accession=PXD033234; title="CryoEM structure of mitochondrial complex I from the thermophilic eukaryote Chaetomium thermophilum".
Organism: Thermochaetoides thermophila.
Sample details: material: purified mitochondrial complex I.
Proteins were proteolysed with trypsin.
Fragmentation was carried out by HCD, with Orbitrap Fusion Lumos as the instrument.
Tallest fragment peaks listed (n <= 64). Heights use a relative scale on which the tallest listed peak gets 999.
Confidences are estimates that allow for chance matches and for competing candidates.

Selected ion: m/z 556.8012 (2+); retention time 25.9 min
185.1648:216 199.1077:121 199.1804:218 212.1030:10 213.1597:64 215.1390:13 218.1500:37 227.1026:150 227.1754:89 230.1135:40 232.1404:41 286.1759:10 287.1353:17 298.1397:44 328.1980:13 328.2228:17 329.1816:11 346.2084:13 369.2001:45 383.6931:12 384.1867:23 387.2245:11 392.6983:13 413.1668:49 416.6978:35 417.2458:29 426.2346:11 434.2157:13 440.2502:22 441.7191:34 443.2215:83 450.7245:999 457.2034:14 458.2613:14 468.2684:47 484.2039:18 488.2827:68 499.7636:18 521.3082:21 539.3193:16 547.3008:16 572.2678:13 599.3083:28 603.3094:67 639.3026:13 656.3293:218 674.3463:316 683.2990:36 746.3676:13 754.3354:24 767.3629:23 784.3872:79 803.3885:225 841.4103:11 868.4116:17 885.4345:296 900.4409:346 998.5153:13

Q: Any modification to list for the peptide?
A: The answer is no.

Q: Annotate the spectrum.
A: y9++ = 450.72, y9 = 900.44, y7 = 674.35, y8 = 803.39, y7-H2O = 656.33, a2 = 185.16, int PE = 227.10, int PE-CO = 199.11, y5 = 488.28, y6 = 603.31, b2 = 213.16, int PEAD = 413.17, int PEA = 298.14, y2 = 218.15, y9-H2O++ = 441.72, y4 = 417.25, int PEADA = 484.20, y3-H2O = 328.20, y3 = 346.21, y3-NH3 = 329.18

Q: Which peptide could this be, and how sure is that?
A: LVPEADAAQAK
Confidence: very strong, 99%
Could also be: none